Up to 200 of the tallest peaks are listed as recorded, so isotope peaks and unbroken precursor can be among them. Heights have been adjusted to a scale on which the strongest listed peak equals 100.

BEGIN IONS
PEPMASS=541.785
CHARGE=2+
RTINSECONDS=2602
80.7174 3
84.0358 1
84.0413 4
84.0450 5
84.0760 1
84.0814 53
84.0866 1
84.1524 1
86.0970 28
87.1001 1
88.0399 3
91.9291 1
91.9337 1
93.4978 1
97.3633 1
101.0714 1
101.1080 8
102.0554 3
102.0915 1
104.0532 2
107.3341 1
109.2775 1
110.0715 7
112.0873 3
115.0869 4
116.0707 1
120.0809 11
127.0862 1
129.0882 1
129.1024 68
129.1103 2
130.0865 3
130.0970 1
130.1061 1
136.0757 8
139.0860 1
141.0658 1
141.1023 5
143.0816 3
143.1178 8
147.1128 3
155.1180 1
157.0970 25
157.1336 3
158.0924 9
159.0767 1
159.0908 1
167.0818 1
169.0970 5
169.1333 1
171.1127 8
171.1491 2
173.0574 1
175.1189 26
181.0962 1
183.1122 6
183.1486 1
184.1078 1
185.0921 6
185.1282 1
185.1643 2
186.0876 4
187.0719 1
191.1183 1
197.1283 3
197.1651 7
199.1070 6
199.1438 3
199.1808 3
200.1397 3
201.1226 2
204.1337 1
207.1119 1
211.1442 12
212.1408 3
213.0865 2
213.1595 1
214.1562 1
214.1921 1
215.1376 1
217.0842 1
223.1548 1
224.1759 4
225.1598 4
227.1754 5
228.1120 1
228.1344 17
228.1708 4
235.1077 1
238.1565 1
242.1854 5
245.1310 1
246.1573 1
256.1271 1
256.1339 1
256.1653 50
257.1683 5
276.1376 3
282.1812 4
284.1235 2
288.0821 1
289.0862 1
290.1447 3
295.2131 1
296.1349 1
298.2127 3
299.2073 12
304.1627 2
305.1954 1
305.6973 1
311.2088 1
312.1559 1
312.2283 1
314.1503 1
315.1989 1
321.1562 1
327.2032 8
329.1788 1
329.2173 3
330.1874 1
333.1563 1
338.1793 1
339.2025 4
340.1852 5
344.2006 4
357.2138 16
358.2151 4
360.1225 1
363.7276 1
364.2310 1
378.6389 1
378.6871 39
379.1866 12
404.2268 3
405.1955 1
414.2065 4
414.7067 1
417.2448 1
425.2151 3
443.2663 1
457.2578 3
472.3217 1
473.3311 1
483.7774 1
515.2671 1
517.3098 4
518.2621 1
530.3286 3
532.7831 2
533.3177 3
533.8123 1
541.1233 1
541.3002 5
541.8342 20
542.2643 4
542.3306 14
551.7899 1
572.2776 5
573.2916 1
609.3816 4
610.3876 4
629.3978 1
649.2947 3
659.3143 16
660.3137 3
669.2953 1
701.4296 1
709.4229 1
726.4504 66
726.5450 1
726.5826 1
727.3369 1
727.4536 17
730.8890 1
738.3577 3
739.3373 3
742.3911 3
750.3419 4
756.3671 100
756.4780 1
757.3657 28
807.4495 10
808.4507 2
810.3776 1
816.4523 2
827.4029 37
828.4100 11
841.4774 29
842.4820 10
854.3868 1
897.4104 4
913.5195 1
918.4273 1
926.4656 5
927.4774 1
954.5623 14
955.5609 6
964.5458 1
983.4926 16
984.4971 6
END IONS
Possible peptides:
- VGVAPSFSYR | 0.99
Chemical formula: C50H75N13O14; Theoretical neutral mass: 1081.5556 Da; Explained intensity: 50%; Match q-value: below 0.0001; Protein match: TonB-dependent siderophore receptor (Pden_4373, A1BA93); Measured neutral mass: 1081.555 Da; Order not fixed by the main ion series: none
Peak assignments:
756.3671  y6
129.1024  a2
256.1653  b3
378.6871  y6(2+)
827.4029  y7
757.3657  y6 M+1
175.1189  y1
157.0970  b2
228.1344  internal-GVA
659.3143  y5
983.4926  y9
379.1866  y6(2+) M+1
299.2073  a4
120.0809  imm F
828.4100  y7 M+1
158.0924  y1-NH3
136.0757  imm Y
171.1127  internal-VA
143.1178  internal-VA-CO
327.2032  b4
984.4971  y9 M+1
185.0921  internal-PS
572.2776  y4
169.0970  internal-AP
141.1023  internal-AP-CO
926.4656  y8
257.1683  b3 M+1
414.2065  y7(2+)
228.1708  a3
425.2151  y3
660.3137  y5 M+1
738.3577  y6-H2O
112.0873  imm R-NH3
739.3373  y6-NH3
532.7831  parent-H2O(2+)
414.7067  y7(2+) M+1
810.3776  y7-NH3
235.1077  internal-SF
139.0860  b2-H2O
321.1562  y2-NH3
338.1793  y2
256.1271  internal-APS
167.0818  internal-PS-H2O
238.1565  b3-H2O
207.1119  internal-SF-CO
Likely also present: KLDPVLLER/2 at m/z 541.83, with b2 242.1854, y2 304.1627, b3 357.2138, y3 417.2448, y4 530.3286, y5 629.3978, y6 726.4504, y7 841.4774, y8 954.5623

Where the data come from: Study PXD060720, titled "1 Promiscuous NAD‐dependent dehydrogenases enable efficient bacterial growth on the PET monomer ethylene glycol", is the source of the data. The sample is from Paracoccus denitrificans SD1. Recorded for this sample: material: cells. The protein sample was treated with trypsin for digestion. MS instrument: Orbitrap Exploris 480 | fragmentation: HCD.